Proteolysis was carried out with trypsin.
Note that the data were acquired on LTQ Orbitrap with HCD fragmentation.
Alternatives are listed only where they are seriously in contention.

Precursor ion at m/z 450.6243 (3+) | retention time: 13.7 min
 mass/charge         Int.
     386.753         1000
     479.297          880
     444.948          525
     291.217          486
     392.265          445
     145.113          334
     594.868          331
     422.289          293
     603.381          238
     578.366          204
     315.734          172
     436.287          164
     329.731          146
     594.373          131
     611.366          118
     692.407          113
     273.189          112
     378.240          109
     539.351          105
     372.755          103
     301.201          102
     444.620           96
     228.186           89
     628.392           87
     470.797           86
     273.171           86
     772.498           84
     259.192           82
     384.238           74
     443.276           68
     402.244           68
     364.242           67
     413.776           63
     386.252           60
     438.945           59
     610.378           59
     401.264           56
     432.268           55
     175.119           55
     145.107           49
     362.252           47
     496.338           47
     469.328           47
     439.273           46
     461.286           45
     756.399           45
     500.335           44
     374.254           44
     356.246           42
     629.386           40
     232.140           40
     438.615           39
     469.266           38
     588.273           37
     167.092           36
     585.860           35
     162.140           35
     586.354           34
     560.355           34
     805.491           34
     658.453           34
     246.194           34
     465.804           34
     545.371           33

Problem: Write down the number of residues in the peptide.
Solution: A total of 8 residues.

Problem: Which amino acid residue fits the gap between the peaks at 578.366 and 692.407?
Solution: gap=114.041; residue=asparagine (N); residue mass=114.043

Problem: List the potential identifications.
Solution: [iTRAQ4plex]-QK[iTRAQ4plex]LNVSTK[iTRAQ4plex], very high

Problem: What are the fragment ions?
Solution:
273.17  b1
273.19  b2++
291.22  y1
329.73  b3++
374.25  y2-H2O
378.24  b4-NH3++
386.75  b4++
392.27  y2
436.29  b5++
444.62  prec-H2O+++
444.95  prec-NH3+++
461.29  y3-H2O
470.80  b6-H2O++
479.30  y3
500.34  internal K[iTRAQ4plex]LN
539.35  y7++
545.37  b2
560.36  y4-H2O
578.37  y4
658.45  b3
692.41  y5
772.50  b4
805.49  y6

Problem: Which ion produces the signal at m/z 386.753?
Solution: Peak m/z 386.753 -> b4++: the first 4 residues (QKLN), charge 2+.

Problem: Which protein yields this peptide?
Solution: Myosin-11 (MYH11, P35749), residues 1330 to 1337.

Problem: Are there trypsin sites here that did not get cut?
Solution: 1, C-terminal to K2.